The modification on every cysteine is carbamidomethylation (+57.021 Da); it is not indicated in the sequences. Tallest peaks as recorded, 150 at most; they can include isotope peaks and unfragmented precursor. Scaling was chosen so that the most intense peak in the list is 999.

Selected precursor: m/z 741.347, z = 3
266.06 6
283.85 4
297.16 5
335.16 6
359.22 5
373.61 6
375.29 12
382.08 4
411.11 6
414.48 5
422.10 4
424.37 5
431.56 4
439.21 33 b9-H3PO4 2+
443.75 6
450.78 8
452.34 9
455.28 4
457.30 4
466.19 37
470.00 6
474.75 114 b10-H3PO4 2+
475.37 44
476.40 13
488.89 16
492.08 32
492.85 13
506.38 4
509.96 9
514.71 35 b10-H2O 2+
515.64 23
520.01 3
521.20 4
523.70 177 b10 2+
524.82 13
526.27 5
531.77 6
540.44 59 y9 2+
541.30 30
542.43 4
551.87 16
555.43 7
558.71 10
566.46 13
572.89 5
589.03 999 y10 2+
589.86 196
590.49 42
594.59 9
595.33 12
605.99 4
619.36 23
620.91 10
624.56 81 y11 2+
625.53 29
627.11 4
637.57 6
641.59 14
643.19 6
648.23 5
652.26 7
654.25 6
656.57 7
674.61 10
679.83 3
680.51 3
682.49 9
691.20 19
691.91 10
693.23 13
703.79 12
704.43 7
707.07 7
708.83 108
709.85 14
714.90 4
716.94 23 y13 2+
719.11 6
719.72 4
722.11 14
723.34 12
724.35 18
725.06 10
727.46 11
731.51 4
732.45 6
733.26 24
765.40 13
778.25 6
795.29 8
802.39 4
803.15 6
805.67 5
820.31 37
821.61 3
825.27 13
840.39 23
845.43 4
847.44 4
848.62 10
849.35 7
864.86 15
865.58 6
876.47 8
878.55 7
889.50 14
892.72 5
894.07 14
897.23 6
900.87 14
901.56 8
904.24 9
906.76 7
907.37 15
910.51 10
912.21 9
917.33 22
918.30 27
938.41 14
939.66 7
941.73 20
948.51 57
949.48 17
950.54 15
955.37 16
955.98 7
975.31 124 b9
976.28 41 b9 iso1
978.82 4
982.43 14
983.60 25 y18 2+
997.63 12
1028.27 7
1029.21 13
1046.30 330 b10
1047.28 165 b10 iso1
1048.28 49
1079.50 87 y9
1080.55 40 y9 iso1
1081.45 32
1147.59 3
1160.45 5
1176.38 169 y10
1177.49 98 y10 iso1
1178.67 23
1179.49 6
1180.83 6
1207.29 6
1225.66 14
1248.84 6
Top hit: KQGPDS[Phospho]PGQAPPPPFLMSYK
Probability: 99%
PTMs: phosphorylation on S6
Chemical formula: C98H149N24O31PS
Share of listed intensity explained: 59%
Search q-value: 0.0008
Measured neutral mass: 2221.019 Da
Order not fixed by the main ion series: K1-Q2, G3-P7, G8-Q9, P12-K20

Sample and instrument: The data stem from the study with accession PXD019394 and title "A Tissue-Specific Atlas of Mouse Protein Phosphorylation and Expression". Derived from Mus musculus. Sample details: run type: fraction series; material: testis; extract: phosphopeptides, SCX-IMAC enrichment; fraction: 8. Digestion: trypsin. Instrument: LTQ Orbitrap, CID. Fragment m/z values are accurate only to about 0.5.